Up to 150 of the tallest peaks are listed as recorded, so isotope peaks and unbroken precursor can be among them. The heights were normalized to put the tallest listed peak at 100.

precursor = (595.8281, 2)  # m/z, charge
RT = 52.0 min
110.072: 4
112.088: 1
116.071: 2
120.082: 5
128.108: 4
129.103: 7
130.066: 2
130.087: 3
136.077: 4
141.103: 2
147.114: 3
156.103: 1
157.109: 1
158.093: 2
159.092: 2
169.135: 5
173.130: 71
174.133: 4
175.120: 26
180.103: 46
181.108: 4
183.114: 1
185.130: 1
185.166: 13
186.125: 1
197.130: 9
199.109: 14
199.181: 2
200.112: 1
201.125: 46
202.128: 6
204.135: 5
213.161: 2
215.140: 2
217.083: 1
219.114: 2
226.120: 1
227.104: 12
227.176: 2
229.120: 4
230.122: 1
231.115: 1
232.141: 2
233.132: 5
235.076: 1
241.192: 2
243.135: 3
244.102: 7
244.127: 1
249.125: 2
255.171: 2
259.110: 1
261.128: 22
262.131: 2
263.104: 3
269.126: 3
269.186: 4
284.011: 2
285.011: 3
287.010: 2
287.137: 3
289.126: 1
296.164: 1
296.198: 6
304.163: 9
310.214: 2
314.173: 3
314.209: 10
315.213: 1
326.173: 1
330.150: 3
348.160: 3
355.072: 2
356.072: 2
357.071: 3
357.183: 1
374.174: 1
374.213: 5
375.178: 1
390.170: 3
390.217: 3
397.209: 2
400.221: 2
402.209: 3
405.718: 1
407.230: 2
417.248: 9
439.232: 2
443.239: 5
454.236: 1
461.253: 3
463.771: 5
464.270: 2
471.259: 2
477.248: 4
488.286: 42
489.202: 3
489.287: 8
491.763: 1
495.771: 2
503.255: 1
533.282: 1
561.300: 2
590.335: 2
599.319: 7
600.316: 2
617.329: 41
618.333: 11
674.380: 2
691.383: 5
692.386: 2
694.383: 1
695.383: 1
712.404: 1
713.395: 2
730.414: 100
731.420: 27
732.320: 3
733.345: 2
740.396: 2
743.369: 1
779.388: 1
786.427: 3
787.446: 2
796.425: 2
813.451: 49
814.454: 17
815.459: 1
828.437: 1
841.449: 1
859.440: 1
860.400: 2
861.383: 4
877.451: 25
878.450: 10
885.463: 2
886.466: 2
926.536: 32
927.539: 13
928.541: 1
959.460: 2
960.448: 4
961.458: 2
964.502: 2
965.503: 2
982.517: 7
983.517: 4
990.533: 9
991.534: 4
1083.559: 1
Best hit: SIIM[+15.9949]LEALER
Confidence: firm
Other candidates: none
Modifications: oxidation on M4
Monoisotopic mass: 1189.6377 Da
Precursor error: +3.3 ppm
Explained intensity: 69%
Backbone bonds with an ion: 8 of 9
Observed mass: 1189.642 Da
Order taken from the database: S1-I2
Peak assignments: imm. R-NH3 112.088, y1-H2O 157.109, y1-NH3 158.093, a2 173.130, a2 13C 174.133, y1 175.120, b2-H2O 183.114, internal-AL 185.130, internal-II-CO 199.181, b2 201.125, b2 13C 202.128, internal-LE-CO 215.140, internal-II 227.176, internal-IM[+15.9949]-CO 233.132, internal-LE 243.135, internal-IM[+15.9949] 261.128, internal-IM[+15.9949] 13C 262.131, y2-NH3 287.137, internal-LEA-H2O 296.164, b3-H2O 296.198, y2 304.163, internal-LEA 314.173, b3 314.209, b3 13C 315.213, internal-IIM[+15.9949] 374.213, internal-M[+15.9949]LE 390.170, y3-NH3 400.221, y7-CH4SO++ 407.230, y3 417.248, y7++ 439.232, b4-H2O 443.239, y8-CH4SO++ 463.771, y8-CH4SO++ 13C 464.270, y4-NH3 471.259, y4 488.286, y4 13C 489.287, y8++ 495.771, internal-IM[+15.9949]LE 503.255, y5-H2O 599.319, y5 617.329, y5 13C 618.333, y6-H2O 712.404, y6 730.414, y6 13C 731.420, y7-CH4SO 813.451, y7-CH4SO 13C 814.454, y7-CH4SO 13C2 815.459, y7-H2O 859.440, y7 877.451, y7 13C 878.450, y8-CH4SO 926.536, y8-CH4SO 13C 927.539, y8-CH4SO 13C2 928.541, y8 990.533, y8 13C 991.534

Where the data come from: The sample was sourced from Homo sapiens. Which fragmentation method? HCD.